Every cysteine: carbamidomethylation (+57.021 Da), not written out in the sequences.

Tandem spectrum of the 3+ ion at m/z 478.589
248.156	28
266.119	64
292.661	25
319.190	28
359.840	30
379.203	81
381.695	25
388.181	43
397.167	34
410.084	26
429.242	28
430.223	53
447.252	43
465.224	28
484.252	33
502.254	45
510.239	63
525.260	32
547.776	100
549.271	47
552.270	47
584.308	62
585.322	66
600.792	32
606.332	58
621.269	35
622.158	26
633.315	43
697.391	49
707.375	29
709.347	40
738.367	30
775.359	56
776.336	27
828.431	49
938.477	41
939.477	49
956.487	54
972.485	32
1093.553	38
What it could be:
#1 NLIHQMLHQATK - confident
Modifications: none | Cleavages seen: 8 of 11 | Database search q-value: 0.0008 | Measured neutral mass: 1432.745 Da | Order not shown by the fragments: N1-I3, T11-K12
Ions assigned:
248.156	28 y2
266.119	64 ?
292.661	25 y5²⁺
319.190	28 y3
359.840	30 ?
379.203	81 int IHQ
381.695	25 ?
388.181	43 ?
397.167	34 ?
410.084	26 ?
429.242	28 y4-H2O
430.223	53 y4-NH3
447.252	43 y4
465.224	28 ?
484.252	33 ?
502.254	45 ?
510.239	63 ?
525.260	32 ?
547.776	100 ?
549.271	47 ?
552.270	47 ?
584.308	62 y5
585.322	66 ?
600.792	32 ?
606.332	58 b5
621.269	35 ?
622.158	26 ?
633.315	43 ?
697.391	49 y6
707.375	29 ?
709.347	40 ?
738.367	30 ?
775.359	56 ?
776.336	27 ?
828.431	49 y7
938.477	41 y8-H2O
939.477	49 y8-NH3
956.487	54 y8
972.485	32 ?
1093.553	38 y9

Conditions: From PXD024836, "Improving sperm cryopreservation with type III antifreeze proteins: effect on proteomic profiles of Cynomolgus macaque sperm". The sample: organism: Macaca fascicularis; material: sperm. Proteins were subjected to digestion with trypsin. These spectra were measured on timsTOF Pro.